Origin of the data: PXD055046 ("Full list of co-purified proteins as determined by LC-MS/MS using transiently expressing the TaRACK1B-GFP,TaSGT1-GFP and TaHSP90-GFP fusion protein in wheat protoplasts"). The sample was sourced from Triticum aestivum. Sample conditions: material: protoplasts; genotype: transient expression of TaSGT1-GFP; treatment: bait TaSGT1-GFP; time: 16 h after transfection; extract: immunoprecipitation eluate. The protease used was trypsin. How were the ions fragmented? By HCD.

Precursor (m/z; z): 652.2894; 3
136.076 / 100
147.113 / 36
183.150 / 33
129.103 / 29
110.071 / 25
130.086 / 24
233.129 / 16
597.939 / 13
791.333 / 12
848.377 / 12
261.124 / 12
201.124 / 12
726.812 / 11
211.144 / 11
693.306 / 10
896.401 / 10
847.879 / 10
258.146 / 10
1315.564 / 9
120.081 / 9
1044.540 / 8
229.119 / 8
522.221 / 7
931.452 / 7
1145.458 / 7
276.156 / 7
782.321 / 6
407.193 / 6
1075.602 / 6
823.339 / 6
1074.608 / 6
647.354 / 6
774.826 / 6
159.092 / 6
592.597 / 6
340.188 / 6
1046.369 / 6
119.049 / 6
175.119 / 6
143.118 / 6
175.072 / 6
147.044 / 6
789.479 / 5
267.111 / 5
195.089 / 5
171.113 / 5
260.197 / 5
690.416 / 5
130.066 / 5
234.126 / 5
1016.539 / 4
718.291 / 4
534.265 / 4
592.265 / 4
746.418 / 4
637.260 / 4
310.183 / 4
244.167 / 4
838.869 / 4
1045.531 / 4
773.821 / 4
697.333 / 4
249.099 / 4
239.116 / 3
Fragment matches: no ion series assigned
Sequence: no peptide assigned